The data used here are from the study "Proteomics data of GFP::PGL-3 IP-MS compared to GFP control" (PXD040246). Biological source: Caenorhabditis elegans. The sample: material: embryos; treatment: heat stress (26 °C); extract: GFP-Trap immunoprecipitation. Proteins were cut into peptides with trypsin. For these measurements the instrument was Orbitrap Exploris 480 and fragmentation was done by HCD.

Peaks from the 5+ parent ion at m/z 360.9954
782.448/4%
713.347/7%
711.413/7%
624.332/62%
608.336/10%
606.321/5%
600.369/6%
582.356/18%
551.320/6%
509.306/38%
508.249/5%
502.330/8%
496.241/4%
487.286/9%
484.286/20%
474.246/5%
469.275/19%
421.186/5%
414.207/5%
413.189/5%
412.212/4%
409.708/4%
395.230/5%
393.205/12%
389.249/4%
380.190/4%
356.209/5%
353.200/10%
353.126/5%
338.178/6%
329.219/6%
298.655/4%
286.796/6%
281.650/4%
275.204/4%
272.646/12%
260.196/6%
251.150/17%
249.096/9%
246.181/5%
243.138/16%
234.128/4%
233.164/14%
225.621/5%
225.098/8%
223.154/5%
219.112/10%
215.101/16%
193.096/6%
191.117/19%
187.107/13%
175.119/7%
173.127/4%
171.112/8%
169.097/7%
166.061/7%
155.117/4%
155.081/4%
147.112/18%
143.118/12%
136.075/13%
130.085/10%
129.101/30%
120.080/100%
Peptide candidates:
#1 LHEQVQHFAGGLSHLK	0.99
PTMs: none
Elemental formula: C81H125N25O22
Calculated mass: 1799.9431 Da
Precursor error: -1.4 ppm
Bonds covered: 8 of 15
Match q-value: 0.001
Observed mass: 1799.941 Da
Order not shown by the fragments: L1-H2, V5-F8, G10-L12, S13-H14
Peak identities:
147.11,y1
260.20,y2
484.29,y4
711.41,y7
356.21,y7^2+
782.45,y8
251.15,b2
380.19,b3
508.25,b4
129.10,y1-H2O
130.09,y1-NH3
223.15,a2
338.18,int. LSH
413.19,int. QHF
120.08,imm(F)